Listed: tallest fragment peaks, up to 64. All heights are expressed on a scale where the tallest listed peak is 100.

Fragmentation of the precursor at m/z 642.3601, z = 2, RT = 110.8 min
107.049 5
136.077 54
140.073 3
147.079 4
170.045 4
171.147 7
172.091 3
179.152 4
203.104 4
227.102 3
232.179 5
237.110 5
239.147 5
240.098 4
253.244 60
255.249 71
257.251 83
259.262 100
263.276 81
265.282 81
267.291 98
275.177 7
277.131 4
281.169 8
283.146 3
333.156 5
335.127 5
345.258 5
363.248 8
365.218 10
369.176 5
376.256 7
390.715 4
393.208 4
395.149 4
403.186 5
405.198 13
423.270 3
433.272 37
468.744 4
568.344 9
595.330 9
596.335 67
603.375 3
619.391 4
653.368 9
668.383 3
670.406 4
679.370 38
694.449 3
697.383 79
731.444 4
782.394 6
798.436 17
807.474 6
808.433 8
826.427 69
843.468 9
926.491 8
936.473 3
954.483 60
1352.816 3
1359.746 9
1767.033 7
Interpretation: [TMTpro]-AGYTEQVVI
Confidence: 98%
Monoisotopic mass: 1282.7094 Da | Precursor mass error: -2.9 ppm | Bond coverage: 5 of 8 | Neutral mass: 1282.706 Da | Peptide ends: one end was not made by the enzyme | Order taken from the database: A1-G2, V7-I9
Peak identities: b4 697.38; b5 826.43; b3 596.34; b6 954.48; imm. Y 136.08; b4-H2O 679.37; b2 433.27; a5 798.44; a3 568.34; a6 926.49; b6-H2O 936.47

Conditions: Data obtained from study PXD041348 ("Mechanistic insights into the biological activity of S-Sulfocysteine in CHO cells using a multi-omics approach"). The sample was sourced from Cricetulus griseus. Recorded for this sample: run type: fraction series; strain: CHO-K1 GS; material: cells; extract: tryptic peptides, high pH reversed-phase fraction; fraction: fraction 2. The digestion used trypsin. Instrument | timsTOF Pro.